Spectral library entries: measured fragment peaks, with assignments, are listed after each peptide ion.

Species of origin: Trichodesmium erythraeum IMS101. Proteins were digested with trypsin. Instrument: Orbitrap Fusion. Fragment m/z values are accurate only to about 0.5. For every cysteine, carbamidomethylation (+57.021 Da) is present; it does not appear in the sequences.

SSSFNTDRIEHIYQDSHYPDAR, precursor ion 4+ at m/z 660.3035
129.1 17
136.1 26 Imm-Y
147.1 21 a2
175.1 31 y1
200.2 9
207.1 12
225.1 13
244.1 15 b3-H2O
246.1 100 y2
247.2 10
388.1 9
423.2 13 y7²⁺
457.2 12
458.3 50 y4
459.3 26
492.7 9
536.7 12
550.7 14
594.3 13
606.3 11 b6-H2O
621.3 33 y5
622.3 13 y5+i
626.2 11 y10²⁺
637.8 13 b11²⁺
638.3 10
646.3 12
680.3 10
706.3 9 y17³⁺
733.4 23
738.5 11
744.3 10 y18³⁺
751.8 9 y12²⁺
758.3 19 y6
759.3 10 y6+i
760.3 16 b19³⁺
793.2 11
794.2 12
795.9 14
810.9 10
816.4 11
822.2 19 y20³⁺ or b21³⁺
822.7 18
834.4 11
845.4 26 y7
846.3 13 y7+i
877.3 13 b8-H2O
877.8 10
880.4 33
897.8 11
960.3 14 y8
961.4 10 y8+i
963.5 10
979.5 25
980.5 11
985.3 10
1004.3 13
1022.4 18
1023.4 13
1050.5 31
1100.4 10
1110.4 12
1137.5 16 b10
1251.5 15 y10
1252.5 13 y10+i
Confidence in the match: 0.99

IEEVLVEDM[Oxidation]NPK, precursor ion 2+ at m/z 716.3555
129.0 25 y1-H2O
183.0 27
201.0 24
211.2 21
215.1 28 a2
223.1 23
243.1 80 b2
244.2 43 y2
312.3 21
323.1 20
340.1 23 y3-H2O
358.2 27 y3
359.1 27
372.1 100 b3
410.1 21
465.0 37
471.2 28 b4
476.7 20
492.2 29
500.1 20
504.7 21
505.1 21 y4
520.8 19
530.0 21
536.9 29
540.7 21
541.3 31
545.2 23
547.2 21
556.0 52
558.8 20
565.1 26
567.9 30
569.2 19
586.5 19
594.4 20
603.8 32
605.2 26
620.2 37 y5
631.2 24
639.2 21
654.5 43
659.6 27
661.6 22
666.4 27
685.3 61
686.3 19
699.5 21
713.2 20
746.7 35
748.2 27
749.2 51 y6
759.8 45
784.3 54
790.3 26
800.1 43
848.4 72 y7
897.4 35
898.5 29
903.0 25
969.3 39
1060.4 29 y9
1072.4 21
1189.5 24 y10
Confidence in the match: 0.99

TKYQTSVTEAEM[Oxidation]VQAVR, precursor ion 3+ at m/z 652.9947
129.1 21
136.1 27 Imm-Y
147.1 21
175.1 22 y1
201.1 24
229.1 26
230.1 20
234.1 28
243.1 21
345.2 48 y3
346.2 22
393.2 21 b3
400.2 36
403.2 22
410.2 20
412.6 20
418.2 92
456.1 47
473.3 58 y4
474.2 30
484.2 62
485.3 24
514.7 22
520.3 30 b9²⁺
530.9 20
568.6 35
572.3 67 y5
573.3 28 y5+i
574.1 45
583.2 22
588.3 25
597.3 52
601.5 21
604.2 22 b5-H2O
614.2 23
636.2 20
655.3 39
693.2 22 b12²⁺
708.4 25
709.3 23
719.5 40 y6
721.4 20
736.3 25
760.4 67
761.5 19
774.4 29
777.3 21
784.4 75
785.4 40
790.4 21 b7-H2O
793.4 26
848.4 42 y7
855.4 39
856.4 41
860.4 40
864.3 30 y15²⁺
888.5 100
889.4 53
919.4 49 y8
984.5 23
1065.4 24
1073.7 27
1149.5 28 y10
1159.5 20
Confidence in the match: 0.99